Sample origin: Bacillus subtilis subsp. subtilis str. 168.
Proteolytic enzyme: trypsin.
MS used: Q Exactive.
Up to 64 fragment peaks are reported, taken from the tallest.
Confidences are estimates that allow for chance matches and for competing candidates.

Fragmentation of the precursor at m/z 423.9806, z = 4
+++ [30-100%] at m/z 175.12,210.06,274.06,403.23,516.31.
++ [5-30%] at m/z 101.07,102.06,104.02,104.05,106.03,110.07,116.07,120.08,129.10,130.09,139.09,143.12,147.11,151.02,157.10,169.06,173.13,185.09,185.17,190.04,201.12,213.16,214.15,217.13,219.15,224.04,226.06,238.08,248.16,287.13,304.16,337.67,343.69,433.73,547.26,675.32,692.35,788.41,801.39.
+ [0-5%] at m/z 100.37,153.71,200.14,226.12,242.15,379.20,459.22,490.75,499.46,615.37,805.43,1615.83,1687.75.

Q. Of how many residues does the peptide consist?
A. 16 residues long.

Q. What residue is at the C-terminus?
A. Arginine [R].

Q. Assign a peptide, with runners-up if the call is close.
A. QIAHNAGLEGSVIVER
Confidence: 99%

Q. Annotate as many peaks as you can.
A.
175.12	y1
304.16	y2
403.23	y3
516.31	y4
242.15	b2
692.35	b7
805.43	b8
287.13	y2-NH3
547.26	b5-NH3
675.32	b7-NH3
337.67	b7-H2O 2+
788.41	b8-NH3
101.07	a1
214.15	a2
185.17	internal VI-CO
213.16	internal VI
102.06	immonium E
110.07	immonium H

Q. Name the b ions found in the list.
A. b2, b7 and b8.

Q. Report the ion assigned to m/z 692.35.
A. m/z 692.35 is identified as b7, representing the first 7 residues (QIAHNAG), charge 1+.

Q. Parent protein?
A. Chaperonin GroEL (groEL, P28598), residues 450 to 465.